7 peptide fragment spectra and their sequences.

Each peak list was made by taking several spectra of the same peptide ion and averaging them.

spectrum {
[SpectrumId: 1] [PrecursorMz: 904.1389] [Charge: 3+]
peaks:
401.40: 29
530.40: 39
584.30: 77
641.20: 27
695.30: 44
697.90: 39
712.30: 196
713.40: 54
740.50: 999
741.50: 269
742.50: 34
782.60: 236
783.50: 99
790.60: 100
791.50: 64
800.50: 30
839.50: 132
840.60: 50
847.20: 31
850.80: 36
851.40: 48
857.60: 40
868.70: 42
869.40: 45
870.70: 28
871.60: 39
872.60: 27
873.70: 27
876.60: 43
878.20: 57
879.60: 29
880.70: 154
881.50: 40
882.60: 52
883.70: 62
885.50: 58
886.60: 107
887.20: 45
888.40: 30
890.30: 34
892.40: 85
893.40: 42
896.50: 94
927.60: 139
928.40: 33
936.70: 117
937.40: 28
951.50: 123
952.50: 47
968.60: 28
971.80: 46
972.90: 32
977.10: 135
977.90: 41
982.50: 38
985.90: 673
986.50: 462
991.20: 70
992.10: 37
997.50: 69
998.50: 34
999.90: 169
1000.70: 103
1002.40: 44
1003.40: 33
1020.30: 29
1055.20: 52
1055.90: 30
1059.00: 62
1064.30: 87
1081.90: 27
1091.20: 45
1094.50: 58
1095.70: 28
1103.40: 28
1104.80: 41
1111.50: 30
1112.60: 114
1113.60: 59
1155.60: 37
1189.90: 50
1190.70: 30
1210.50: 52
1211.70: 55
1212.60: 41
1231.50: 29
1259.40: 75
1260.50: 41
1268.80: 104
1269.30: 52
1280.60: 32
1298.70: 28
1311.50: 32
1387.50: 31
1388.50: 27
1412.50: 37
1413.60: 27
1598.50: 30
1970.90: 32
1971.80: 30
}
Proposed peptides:
- WQGLVQPAAC[+57.0215]VTTWDTGVPLELLR - 99%
Molecular formula: C123H192N32O35S
Organism: Rattus norvegicus
Assignments: 401.40 = y3; 530.40 = y4; 740.50 = y6; 839.50 = y7; 896.50 = y8; 997.50 = y9; 1112.60 = y10; 1298.70 = y11; 880.70 = y15²⁺; 999.90 = y18²⁺; 1064.30 = y19²⁺; 584.30 = b5; 712.30 = b6; 1111.50 = b10; 1210.50 = b11; 936.70 = b17²⁺; 1970.90 = b18; 985.90 = b18²⁺; 1091.20 = b20²⁺; 1155.60 = b21²⁺; 1268.80 = b23²⁺; 695.30 = b6-NH3; 927.60 = b17-H2O²⁺; 977.10 = b18-H2O²⁺; 951.50 = b9 or y17²⁺; 713.40 = b6+i; 741.50 = y6+i; 840.60 = y7+i; 998.50 = y9+i; 1971.80 = b18+i

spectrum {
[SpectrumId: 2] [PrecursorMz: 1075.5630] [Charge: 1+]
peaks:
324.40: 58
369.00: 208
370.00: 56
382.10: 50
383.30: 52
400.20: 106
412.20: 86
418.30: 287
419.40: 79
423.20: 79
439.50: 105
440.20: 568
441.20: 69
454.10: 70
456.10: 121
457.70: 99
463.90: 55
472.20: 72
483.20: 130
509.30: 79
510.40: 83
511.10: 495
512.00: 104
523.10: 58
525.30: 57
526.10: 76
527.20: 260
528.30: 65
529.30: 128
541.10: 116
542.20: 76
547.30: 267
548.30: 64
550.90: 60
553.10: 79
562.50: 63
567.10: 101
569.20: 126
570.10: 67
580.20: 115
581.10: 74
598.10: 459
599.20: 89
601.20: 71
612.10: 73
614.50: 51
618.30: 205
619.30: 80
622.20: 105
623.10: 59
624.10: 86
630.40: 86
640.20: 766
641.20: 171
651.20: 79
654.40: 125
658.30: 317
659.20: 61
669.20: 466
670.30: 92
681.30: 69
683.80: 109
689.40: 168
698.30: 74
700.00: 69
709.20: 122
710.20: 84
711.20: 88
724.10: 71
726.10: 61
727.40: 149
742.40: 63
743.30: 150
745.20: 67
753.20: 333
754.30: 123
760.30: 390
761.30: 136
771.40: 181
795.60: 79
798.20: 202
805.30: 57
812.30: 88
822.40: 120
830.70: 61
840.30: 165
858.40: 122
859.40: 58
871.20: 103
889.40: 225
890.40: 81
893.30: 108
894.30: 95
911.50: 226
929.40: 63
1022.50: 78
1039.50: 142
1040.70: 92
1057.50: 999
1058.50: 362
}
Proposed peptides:
- SVEAAAELSAK - 99%
Molecular formula: C45H78N12O18
Organism: Rattus norvegicus
Assignments: 418.30 = y4; 547.30 = y5; 618.30 = y6; 689.40 = y7; 760.30 = y8; 889.40 = y9; 658.30 = b7; 771.40 = b8; 858.40 = b9; 400.20 = y4-H2O; 440.20 = b5-H2O; 511.10 = b6-H2O; 640.20 = b7-H2O; 911.50 = b10-H2O; 529.30 = b6 or y5-H2O; 1057.50 = precursor-H2O; 419.40 = y4+i; 441.20 = b5-H2O+i; 512.00 = b6-H2O+i; 548.30 = y5+i; 619.30 = y6+i; 641.20 = b7-H2O+i; 659.20 = b7+i; 761.30 = y8+i; 859.40 = b9+i; 890.40 = y9+i

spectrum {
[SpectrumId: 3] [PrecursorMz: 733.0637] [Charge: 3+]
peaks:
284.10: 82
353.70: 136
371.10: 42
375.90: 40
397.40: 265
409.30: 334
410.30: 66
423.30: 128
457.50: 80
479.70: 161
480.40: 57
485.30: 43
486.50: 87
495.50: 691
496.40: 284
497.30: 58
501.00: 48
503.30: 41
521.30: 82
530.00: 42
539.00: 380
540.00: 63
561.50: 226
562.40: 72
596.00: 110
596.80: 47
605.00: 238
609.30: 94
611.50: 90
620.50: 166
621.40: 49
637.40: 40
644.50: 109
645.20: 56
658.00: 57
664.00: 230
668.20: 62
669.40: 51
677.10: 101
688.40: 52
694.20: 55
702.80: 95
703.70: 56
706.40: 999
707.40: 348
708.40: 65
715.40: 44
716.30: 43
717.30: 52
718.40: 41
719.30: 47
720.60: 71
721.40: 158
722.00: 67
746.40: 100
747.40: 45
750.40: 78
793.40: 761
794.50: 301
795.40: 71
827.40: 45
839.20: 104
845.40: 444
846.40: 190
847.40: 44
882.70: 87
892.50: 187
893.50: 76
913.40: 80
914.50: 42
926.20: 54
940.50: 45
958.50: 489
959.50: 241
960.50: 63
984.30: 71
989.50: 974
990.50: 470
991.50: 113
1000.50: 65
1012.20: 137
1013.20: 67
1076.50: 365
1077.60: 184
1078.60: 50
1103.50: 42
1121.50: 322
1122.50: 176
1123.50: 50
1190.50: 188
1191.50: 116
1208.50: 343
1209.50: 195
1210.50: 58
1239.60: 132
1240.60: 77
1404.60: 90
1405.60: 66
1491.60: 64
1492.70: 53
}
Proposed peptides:
- Q[-17.0265]PPKSPQVLYSPVSPLSPHR - 99%
Molecular formula: C101H157N27O28
Organism: Rattus norvegicus
Assignments: 409.30 = y3; 609.30 = y5; 706.40 = y6; 793.40 = y7; 397.40 = y7²⁺; 892.50 = y8; 989.50 = y9; 495.50 = y9²⁺; 1076.50 = y10; 539.00 = y10²⁺; 1239.60 = y11; 620.50 = y11²⁺; 677.10 = y12²⁺; 839.20 = y15²⁺; 882.70 = y16²⁺; 664.00 = y18³⁺; 521.30 = b5; 845.40 = b8; 423.30 = b8²⁺; 958.50 = b9; 479.70 = b9²⁺; 1121.50 = b10; 561.50 = b10²⁺; 1208.50 = b11; 605.00 = b11²⁺; 1404.60 = b13; 702.80 = b13²⁺; 1012.20 = b19²⁺; 688.40 = y6-H2O; 611.50 = y11-H2O²⁺; 503.30 = b5-H2O; 827.40 = b8-H2O; 940.50 = b9-H2O; 596.00 = b11-H2O²⁺; 644.50 = b12-H2O²⁺; 353.70 = y6²⁺ or y10-H2O³⁺; 746.40 = b7 or b14²⁺; 410.30 = y3+i; 707.40 = y6+i; 794.50 = y7+i; 846.40 = b8+i; 893.50 = y8+i; 959.50 = b9+i; 990.50 = y9+i; 1077.60 = y10+i; 1122.50 = b10+i; 1209.50 = b11+i; 1240.60 = y11+i; 1405.60 = b13+i

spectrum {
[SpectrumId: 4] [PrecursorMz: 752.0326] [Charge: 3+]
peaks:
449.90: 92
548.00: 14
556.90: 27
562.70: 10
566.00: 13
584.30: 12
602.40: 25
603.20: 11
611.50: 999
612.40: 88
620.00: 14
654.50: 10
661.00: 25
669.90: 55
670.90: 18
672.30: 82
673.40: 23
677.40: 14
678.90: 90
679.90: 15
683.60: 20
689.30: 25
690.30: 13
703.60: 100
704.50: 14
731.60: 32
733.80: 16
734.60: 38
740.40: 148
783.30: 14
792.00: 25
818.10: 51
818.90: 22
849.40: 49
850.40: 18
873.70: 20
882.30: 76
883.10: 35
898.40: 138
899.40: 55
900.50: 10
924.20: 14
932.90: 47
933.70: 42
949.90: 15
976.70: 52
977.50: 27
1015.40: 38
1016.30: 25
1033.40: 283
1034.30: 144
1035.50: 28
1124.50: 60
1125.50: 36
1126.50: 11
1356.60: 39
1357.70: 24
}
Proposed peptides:
- TSNSTEKTPSPPEPEPAGTAQK - 90%
Molecular formula: C94H152N26O38
Organism: Rattus norvegicus
Assignments: 672.30 = y7; 898.40 = y9; 449.90 = y9²⁺; 1124.50 = y11; 611.50 = y12²⁺; 703.60 = y14²⁺; 818.10 = y16²⁺; 882.30 = y17²⁺; 932.90 = y18²⁺; 976.70 = y19²⁺; 849.40 = b8; 1033.40 = b10; 1356.60 = b13; 678.90 = b13²⁺; 792.00 = b15²⁺; 602.40 = y12-H2O²⁺; 1015.40 = b10-H2O; 556.90 = b11-H2O²⁺; 669.90 = b13-H2O²⁺; 673.40 = y7+i; 850.40 = b8+i; 899.40 = y9+i; 1016.30 = b10-H2O+i; 1034.30 = b10+i; 1125.50 = y11+i; 1357.70 = b13+i

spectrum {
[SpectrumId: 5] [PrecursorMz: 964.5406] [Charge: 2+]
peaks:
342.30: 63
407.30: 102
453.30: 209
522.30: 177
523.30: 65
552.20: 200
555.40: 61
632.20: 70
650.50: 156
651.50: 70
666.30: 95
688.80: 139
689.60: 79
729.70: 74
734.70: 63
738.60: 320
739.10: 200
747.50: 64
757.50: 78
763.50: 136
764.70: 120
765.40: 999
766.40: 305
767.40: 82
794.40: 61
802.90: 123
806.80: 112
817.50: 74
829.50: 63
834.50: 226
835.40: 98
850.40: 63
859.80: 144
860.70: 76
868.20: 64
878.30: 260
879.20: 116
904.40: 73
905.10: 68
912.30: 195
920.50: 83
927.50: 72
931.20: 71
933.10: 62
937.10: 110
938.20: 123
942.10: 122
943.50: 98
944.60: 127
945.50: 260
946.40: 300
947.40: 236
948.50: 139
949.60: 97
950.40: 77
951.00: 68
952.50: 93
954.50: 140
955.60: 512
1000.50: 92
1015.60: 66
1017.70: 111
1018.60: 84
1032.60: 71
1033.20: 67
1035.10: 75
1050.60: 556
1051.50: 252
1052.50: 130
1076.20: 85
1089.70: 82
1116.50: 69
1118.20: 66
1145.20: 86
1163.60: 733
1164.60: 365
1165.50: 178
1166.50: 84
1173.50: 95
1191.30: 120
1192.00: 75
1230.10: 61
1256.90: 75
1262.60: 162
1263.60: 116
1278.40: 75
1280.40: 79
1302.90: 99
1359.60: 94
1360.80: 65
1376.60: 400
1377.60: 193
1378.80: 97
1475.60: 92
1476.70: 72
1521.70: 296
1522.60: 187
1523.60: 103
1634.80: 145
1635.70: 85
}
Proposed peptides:
- Q[-17.0265]VLEVNVLSEALKDLFK - 99%
Molecular formula: C89H146N20O27
Assignments: 407.30 = y3; 522.30 = y4; 650.50 = y5; 763.50 = y6; 834.50 = y7; 1050.60 = y9; 1163.60 = y10; 1262.60 = y11; 1376.60 = y12; 688.80 = y12²⁺; 1475.60 = y13; 738.60 = y13²⁺; 802.90 = y14²⁺; 453.30 = b4; 552.20 = b5; 666.30 = b6; 765.40 = b7; 878.30 = b8; 1521.70 = b14; 1634.80 = b15; 817.50 = y7-NH3; 945.50 = y8-H2O; 946.40 = y8-NH3; 1032.60 = y9-H2O; 1359.60 = y12-NH3; 747.50 = b7-H2O; 955.60 = precursor-H2O²⁺; 523.30 = y4+i; 651.50 = y5+i; 766.40 = b7+i; 835.40 = y7+i; 879.20 = b8+i; 1051.50 = y9+i; 1164.60 = y10+i; 1263.60 = y11+i; 1377.60 = y12+i; 1476.70 = y13+i; 1522.60 = b14+i; 1635.70 = b15+i

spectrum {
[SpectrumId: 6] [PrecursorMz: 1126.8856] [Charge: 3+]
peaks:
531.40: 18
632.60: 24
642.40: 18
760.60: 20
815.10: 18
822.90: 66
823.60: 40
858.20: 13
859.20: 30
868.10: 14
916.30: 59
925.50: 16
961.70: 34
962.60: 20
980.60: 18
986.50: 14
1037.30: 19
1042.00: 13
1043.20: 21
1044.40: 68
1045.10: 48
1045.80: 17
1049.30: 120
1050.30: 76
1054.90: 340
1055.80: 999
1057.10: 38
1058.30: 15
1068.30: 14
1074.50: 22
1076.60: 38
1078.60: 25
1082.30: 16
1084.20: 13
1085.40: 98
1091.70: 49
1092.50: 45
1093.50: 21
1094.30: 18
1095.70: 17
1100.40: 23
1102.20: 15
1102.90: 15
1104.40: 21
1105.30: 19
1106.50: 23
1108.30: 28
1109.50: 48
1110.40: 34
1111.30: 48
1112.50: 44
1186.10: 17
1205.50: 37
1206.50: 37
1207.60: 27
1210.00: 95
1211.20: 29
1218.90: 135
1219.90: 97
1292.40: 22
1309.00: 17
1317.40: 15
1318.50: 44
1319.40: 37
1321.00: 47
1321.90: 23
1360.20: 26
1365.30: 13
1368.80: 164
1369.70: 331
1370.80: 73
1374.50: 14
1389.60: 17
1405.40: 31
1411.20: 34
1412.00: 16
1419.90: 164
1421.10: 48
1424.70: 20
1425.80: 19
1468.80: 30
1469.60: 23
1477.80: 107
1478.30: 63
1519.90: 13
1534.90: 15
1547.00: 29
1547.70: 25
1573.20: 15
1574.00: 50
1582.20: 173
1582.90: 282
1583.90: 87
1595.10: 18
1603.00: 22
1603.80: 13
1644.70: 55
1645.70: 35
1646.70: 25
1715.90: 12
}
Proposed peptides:
- SQPIDTPGFPVC[+57.0215]HLNAPGTAIEDSELTGWLR - 99%
Molecular formula: C149H228N40O48S
Assignments: 961.70 = y8; 1076.60 = y9; 1205.50 = y10; 1547.70 = y14; 1644.70 = y15; 822.90 = y15²⁺; 1218.90 = y22²⁺; 1292.40 = y23²⁺; 1419.90 = y26²⁺; 1582.20 = y29²⁺; 1424.70 = b27²⁺; 1603.00 = b30²⁺; 1049.30 = y29-H2O³⁺; 962.60 = y8+i; 1645.70 = y15+i

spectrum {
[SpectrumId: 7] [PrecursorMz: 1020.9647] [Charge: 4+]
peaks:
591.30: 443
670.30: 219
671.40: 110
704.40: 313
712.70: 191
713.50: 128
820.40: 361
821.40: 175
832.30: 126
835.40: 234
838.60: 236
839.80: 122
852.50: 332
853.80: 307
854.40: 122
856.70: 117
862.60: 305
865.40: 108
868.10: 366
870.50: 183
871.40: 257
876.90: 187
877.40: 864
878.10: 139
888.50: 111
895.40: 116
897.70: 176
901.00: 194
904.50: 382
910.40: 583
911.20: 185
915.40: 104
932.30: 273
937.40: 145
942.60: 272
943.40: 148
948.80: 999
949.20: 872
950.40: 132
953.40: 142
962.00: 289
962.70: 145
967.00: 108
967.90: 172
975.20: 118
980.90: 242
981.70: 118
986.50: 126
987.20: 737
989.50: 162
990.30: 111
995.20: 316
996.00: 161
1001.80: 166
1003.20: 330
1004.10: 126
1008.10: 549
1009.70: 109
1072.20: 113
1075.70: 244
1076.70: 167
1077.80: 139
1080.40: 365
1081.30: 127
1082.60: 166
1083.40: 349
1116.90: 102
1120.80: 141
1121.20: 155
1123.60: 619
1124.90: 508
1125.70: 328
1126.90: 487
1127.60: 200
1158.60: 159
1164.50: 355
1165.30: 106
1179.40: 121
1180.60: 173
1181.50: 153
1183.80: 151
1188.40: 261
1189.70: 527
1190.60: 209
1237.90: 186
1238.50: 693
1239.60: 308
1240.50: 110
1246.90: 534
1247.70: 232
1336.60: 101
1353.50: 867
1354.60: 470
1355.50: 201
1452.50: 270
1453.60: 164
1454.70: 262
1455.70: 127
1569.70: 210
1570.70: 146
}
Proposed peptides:
- RVGATPQQVADSEDDHSEGGLVENHVDGTMNMLGGSSAGR - 99%
Molecular formula: C163H262N54O65S2
Organism: Rattus norvegicus
Assignments: 591.30 = y7; 704.40 = y8; 835.40 = y9; 949.20 = y10; 1080.40 = y11; 1238.50 = y13; 1353.50 = y14; 1452.50 = y15; 852.50 = y17²⁺; 937.40 = b9; 1123.60 = b11; 670.30 = b13²⁺; 1454.70 = b14; 1569.70 = b15; 853.80 = b16²⁺; 1075.70 = b21²⁺; 1124.90 = b22²⁺; 1189.70 = b23²⁺; 1246.90 = b24²⁺; 910.40 = b26³⁺; 932.30 = y10-NH3; 820.40 = b8-H2O; 1164.50 = b33³⁺ or y12-NH3; 821.40 = b8-H2O+i; 1081.30 = y11+i; 1239.60 = y13+i; 1354.60 = y14+i; 1453.60 = y15+i; 1455.70 = b14+i; 1570.70 = b15+i

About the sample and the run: The sample is from Rattus norvegicus. The method of fragmentation was CID. Fragment masses are of low resolution, good to about 0.5 m/z.